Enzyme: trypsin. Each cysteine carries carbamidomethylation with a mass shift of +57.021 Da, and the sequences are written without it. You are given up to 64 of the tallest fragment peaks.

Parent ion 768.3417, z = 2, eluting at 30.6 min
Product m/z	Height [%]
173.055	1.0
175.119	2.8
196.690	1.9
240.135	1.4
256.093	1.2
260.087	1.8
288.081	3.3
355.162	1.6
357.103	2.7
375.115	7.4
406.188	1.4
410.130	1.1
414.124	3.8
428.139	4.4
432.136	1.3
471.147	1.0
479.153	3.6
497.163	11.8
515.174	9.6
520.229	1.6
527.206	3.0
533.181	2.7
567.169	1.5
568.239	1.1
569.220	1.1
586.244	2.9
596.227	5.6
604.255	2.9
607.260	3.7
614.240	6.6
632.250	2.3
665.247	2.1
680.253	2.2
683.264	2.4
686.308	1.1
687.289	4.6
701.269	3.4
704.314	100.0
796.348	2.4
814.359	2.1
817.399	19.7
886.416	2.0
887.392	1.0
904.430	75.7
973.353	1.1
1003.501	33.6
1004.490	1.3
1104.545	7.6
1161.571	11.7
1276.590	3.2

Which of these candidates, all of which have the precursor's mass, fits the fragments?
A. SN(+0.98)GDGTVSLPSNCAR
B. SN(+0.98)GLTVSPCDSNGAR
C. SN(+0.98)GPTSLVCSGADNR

A, sequence SN(+0.98)GDGTVSLPSNCAR. b and y ions matched to peaks: 16 for A, 3 for B and 3 for C.

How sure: high
Peak assignments:
- 173.055: internal N(+0.98)G
- 175.119: y1
- 260.087: b3
- 288.081: internal N(+0.98)GD
- 357.103: b4-H2O
- 375.115: b4
- 406.188: y3
- 414.124: b5-H2O
- 432.136: b5
- 515.174: b6-H2O
- 520.229: y4
- 533.181: b6
- 604.255: a7
- 607.260: y5
- 614.240: b7-H2O
- 632.250: b7
- 686.308: y6-H2O
- 687.289: y6-NH3
- 701.269: b8-H2O
- 704.314: y6
- 814.359: b9-H2O
- 817.399: y7
- 886.416: y8-H2O
- 904.430: y8
- 1003.501: y9
- 1104.545: y10
- 1161.571: y11
- 1276.590: y12